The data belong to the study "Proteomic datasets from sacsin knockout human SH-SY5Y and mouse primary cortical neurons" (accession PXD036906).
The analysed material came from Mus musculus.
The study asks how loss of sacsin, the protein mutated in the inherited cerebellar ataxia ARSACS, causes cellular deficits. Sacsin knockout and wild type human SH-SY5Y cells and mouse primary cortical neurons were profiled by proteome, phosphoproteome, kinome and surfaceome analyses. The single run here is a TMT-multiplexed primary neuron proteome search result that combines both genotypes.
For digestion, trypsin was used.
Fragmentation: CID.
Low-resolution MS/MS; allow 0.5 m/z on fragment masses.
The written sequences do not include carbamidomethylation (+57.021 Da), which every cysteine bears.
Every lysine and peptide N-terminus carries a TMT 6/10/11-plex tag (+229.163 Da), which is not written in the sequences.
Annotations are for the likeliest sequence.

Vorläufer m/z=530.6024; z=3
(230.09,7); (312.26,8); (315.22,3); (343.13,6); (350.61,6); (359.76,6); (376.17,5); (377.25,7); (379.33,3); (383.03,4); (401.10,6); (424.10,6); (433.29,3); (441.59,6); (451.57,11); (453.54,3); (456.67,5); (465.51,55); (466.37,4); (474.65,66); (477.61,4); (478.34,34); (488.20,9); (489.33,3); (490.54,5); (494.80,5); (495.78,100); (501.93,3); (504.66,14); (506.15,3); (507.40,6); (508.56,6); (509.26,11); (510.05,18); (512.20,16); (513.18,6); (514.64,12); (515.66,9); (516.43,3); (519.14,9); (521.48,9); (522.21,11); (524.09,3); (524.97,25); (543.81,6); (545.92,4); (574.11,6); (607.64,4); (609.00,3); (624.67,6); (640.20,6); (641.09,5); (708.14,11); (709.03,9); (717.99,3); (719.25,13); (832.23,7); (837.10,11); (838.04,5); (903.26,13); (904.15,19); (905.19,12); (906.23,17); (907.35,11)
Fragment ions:
y3 383.03
y4 512.20
y5 640.20
y6^2 377.25
y7^2 441.59
y8^2 506.15
b4 837.10
b3 or b9^2 708.14
y4 isotope 513.18
b4 isotope 838.04
Shortlist:
1. YWEELQEHAR | probable, 90%
PTMs: only the fixed ones; Monoisotopic mass: 1588.7837 Da; Matched intensity: 10%; Bonds covered: 6 of 9; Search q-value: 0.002; From protein: Nesprin-1 (Syne1, Q6ZWR6); Protein positions: 1530-1539; Observed mass: 1588.785 Da